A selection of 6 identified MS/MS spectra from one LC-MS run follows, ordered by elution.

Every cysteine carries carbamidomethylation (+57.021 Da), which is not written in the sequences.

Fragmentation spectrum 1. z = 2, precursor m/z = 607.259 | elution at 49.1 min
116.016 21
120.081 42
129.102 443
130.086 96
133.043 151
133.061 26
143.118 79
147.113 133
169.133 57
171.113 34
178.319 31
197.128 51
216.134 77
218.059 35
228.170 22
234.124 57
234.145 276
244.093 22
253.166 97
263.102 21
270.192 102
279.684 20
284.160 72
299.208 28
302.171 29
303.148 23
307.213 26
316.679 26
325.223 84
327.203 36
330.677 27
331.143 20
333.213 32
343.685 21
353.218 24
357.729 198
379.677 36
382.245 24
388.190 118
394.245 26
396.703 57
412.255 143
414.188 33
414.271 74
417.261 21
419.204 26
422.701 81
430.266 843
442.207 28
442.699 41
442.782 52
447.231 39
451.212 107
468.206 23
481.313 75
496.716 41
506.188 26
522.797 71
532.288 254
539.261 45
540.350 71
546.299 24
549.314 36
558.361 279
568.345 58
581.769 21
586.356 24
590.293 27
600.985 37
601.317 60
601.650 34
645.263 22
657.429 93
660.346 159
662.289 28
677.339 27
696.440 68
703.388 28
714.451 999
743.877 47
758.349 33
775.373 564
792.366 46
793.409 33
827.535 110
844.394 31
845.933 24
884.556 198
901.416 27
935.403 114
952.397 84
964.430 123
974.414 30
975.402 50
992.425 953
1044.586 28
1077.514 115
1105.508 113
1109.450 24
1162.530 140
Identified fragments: 447.23 y4 | 546.30 y5 | 677.34 y6 | 792.37 y7 | 952.40 y8 | 234.12 a2 | 120.08 imm(F) | 133.04 imm(C(cam))
Best hit: NFCDMVGTNR (0.90)
Elemental formula: C48H76N16O17S2
Residues whose order the peaks leave open: N1-F2, G7-R10

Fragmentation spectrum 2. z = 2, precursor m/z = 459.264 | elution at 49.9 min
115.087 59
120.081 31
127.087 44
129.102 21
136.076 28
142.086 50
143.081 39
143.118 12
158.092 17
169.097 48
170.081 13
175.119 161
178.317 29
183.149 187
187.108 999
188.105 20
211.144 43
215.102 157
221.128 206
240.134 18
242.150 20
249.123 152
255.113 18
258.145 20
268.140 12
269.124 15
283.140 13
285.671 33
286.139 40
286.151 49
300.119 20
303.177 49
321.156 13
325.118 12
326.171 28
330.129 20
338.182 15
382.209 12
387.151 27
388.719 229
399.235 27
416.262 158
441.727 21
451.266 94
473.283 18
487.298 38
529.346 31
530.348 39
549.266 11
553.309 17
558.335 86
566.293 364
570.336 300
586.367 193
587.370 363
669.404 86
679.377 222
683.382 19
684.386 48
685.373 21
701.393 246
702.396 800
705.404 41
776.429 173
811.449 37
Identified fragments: 175.12 y1 | 473.28 y4 | 570.34 y5 | 285.67 y5^2 | 669.40 y6 | 249.12 b2 | 158.09 y1-NH3 | 553.31 y5-NH3 | 221.13 a2 | 120.08 imm(F)
Best hit: TFVPNALR (0.95)
Elemental formula: C42H68N12O11
Residues whose order the peaks leave open: T1-F2, N5-L7
Probable second peptide in the scan: DVDGILQR, 2+, precursor 458.25. Ions: 215.10 b2 | 303.18 y2 | 330.13 b3 | 387.15 b4 | 416.26 y3 | 529.35 y4 | 586.37 y5 | 701.39 y6

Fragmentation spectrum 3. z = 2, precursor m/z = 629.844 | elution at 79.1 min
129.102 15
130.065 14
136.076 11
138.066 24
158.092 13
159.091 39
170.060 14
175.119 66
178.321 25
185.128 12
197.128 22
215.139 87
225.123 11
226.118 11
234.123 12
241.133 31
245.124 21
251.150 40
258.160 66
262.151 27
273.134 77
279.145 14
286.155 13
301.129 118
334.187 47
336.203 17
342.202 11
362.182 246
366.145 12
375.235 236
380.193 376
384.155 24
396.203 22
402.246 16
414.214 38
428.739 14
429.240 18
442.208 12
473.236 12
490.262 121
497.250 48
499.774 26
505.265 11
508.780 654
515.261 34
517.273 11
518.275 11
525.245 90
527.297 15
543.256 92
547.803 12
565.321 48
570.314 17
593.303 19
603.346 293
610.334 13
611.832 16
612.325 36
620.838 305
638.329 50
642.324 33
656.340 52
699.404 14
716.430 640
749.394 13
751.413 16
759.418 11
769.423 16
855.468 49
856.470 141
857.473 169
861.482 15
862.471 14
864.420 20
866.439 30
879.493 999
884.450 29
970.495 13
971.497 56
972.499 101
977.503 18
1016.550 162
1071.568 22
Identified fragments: 175.12 y1 | 262.15 y2 | 375.24 y3 | 490.26 y4 | 603.35 y5 | 716.43 y6 | 879.49 y7 | 1016.55 y8 | 508.78 y8^2 | 565.32 y9^2 | 380.19 b3 | 543.26 b4 | 656.34 b5 | 769.42 b6 | 884.45 b7 | 158.09 y1-NH3 | 245.12 y2-NH3 | 473.24 y4-NH3 | 699.40 y6-NH3 | 861.48 y7-H2O | 862.47 y7-NH3 | 499.77 y8-H2O^2 | 225.12 b2-H2O | 362.18 b3-H2O | 525.25 b4-H2O | 638.33 b5-H2O | 751.41 b6-H2O | 866.44 b7-H2O | 215.14 a2 | 515.26 a4 | 620.84 parent-H2O^2 | 251.15 int. LH | 273.13 int. HY-CO | 301.13 int. HY | 342.20 int. LLD | 414.21 int. LHY | 505.27 int. YLLD | 527.30 int. LHYL | 136.08 imm(Y)
Best hit: ELHYLLDLSR (0.99)
Elemental formula: C57H91N15O17
Residues whose order the peaks leave open: none

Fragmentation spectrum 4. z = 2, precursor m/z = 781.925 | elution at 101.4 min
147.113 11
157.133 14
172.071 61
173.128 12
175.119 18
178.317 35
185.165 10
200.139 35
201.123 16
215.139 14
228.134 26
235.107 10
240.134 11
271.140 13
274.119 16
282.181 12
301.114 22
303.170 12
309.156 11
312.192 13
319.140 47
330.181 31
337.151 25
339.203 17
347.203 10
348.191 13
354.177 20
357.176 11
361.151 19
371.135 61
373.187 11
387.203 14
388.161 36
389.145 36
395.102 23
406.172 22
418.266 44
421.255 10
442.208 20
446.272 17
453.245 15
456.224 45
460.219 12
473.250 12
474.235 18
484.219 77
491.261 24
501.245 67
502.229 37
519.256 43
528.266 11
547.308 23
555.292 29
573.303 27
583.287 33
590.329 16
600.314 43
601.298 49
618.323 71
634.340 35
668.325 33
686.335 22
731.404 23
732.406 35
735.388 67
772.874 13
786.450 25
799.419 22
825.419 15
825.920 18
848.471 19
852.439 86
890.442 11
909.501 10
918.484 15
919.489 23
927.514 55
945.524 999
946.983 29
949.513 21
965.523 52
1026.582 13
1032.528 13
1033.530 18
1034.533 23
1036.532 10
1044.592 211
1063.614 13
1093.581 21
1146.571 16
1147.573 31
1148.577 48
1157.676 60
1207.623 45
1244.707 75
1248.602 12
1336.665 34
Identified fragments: 147.11 y1 | 418.27 y4 | 547.31 y5 | 634.34 y6 | 735.39 y7 | 848.47 y8 | 945.52 y9 | 1044.59 y10 | 1157.68 y11 | 1244.71 y12 | 172.07 b2 | 319.14 b3 | 406.17 b4 | 519.26 b5 | 618.32 b6 | 927.51 y9-H2O | 1026.58 y10-H2O | 388.16 b4-H2O | 389.15 b4-NH3 | 501.25 b5-H2O | 502.23 b5-NH3 | 600.31 b6-H2O | 601.30 b6-NH3 | 491.26 a5 | 590.33 a6 | 173.13 int. SL-CO | 201.12 int. SL | 215.14 int. IT | 235.11 int. FS | 312.19 int. PIT | 330.18 int. FSL-H2O | 348.19 int. FSL | 528.27 int. PITSE
Best hit: GNFSLVPITSEGTLK (0.99)
Elemental formula: C70H115N17O23
Residues whose order the peaks leave open: G1-N2, G12-L14

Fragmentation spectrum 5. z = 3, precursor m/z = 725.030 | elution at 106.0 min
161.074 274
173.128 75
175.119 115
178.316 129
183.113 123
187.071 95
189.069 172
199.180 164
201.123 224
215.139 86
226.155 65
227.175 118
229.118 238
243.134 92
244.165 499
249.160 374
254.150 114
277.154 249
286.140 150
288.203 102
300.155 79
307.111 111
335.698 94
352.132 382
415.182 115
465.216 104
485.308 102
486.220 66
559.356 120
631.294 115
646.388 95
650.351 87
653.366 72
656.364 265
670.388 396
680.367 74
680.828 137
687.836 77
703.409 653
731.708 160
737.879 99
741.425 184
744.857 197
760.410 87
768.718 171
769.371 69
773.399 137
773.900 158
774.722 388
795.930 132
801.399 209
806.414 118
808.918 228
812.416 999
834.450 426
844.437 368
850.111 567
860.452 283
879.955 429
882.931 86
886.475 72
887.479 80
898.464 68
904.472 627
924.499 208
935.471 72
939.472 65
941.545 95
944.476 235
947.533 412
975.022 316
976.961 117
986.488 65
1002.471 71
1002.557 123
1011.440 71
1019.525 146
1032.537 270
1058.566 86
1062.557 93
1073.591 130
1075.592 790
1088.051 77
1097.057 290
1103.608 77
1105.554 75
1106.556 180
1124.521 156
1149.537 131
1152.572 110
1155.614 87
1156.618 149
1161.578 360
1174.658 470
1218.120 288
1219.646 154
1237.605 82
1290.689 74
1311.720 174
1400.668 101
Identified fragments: 244.17 y2 | 485.31 y4 | 1103.61 y9 | 680.37 y12^2 | 737.88 y13^2 | 773.40 y14^2 | 808.92 y15^2 | 844.44 y16^2 | 879.96 y17^2 | 944.48 y18^2 | 187.07 b2 | 286.14 b3 | 415.18 b4 | 486.22 b5 | 226.16 y2-H2O | 935.47 y18-H2O^2 | 773.90 y14^2 isotope
Best hit: ADVEAAAADANAKDFIDQLPK (0.99)
Elemental formula: C94H149N25O34
Residues whose order the peaks leave open: A1-D2, A10-A12, K13-D17, Q18-L19, P20-K21
Probable second peptide in the scan: GMYLLEEDTKEAAHHVQLMGSGTILR, 4+, precursor 725.62. Ions: 175.12 y1 | 189.07 b2 | 288.20 y2 | 352.13 b3 | 465.22 b4 | 559.36 y5 | 646.39 y6 | 703.41 y7 | 834.45 y8 | 947.53 y9 | 1075.59 y10 | 1174.66 y11 | 1311.72 y12

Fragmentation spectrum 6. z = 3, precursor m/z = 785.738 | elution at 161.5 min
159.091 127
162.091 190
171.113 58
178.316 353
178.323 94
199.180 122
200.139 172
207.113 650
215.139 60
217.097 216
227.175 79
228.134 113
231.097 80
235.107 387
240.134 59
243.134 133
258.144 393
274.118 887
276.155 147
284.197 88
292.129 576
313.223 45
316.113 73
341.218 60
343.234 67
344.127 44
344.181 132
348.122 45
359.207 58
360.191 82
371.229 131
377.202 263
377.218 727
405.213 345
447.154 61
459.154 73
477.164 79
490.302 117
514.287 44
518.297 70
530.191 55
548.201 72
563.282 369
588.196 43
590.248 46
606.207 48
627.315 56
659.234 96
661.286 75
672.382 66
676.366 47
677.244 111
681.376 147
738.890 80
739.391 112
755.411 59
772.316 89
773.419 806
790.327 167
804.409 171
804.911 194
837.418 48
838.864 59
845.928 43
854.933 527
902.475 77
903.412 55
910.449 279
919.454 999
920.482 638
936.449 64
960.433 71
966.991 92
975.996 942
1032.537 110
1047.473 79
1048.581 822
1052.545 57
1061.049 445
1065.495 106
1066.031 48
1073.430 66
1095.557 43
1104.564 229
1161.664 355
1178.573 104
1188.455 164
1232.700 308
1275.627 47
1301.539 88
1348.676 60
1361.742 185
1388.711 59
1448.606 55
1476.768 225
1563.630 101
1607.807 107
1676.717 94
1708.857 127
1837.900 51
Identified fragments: 276.16 y2 | 377.20 y3 | 563.28 y4 | 676.37 y5 | 773.42 y6 | 920.48 y7 | 1048.58 y8 | 1161.66 y9 | 1232.70 y10 | 1361.74 y11 | 681.38 y11^2 | 1476.77 y12 | 738.89 y12^2 | 1607.81 y13 | 804.41 y13^2 | 1708.86 y14 | 854.93 y14^2 | 1837.90 y15 | 919.45 y15^2 | 976.00 y16^2 | 1032.54 y17^2 | 1061.05 y18^2 | 1104.56 y19^2 | 235.11 b2 | 292.13 b3 | 405.21 b4 | 518.30 b5 | 258.14 y2-H2O | 755.41 y6-H2O | 902.48 y7-H2O | 845.93 y14-H2O^2 | 910.45 y15-H2O^2 | 966.99 y16-H2O^2 | 1052.55 y18-NH3^2 | 1095.56 y19-H2O^2 | 217.10 b2-H2O | 274.12 b3-H2O | 207.11 a2 | 377.22 a4 | 490.30 a5 | 171.11 int. GL | 199.18 int. LI-CO | 215.14 int. IE-CO | 227.18 int. LI | 231.10 int. ET | 243.13 int. IE | 284.20 int. GLI | 313.22 int. AIK | 316.11 int. DEA | 344.18 int. IET | 348.12 int. TMD | 371.23 int. SGLI | 447.15 int. MDEA | 477.16 int. ETMD | 627.32 int. PIWTE | 159.09 imm(W) | 739.39 y12^2 isotope | 804.91 y13^2 isotope
Best hit: FSGLIETMDEAIKFPIWTEK (0.99)
Elemental formula: C110H167N23O32S
Residues whose order the peaks leave open: E19-K20

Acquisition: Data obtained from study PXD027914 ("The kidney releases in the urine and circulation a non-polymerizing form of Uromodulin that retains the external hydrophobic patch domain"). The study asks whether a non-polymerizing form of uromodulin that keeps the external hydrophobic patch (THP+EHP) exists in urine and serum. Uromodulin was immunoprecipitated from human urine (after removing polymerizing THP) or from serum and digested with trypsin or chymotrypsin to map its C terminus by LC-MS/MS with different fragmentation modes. The sample: organism: Homo sapiens; method: Orbitrap Fusion Lumos, trypsin digest, EThcD. For digestion, trypsin was used. Tandem mass spectra were obtained by HCD.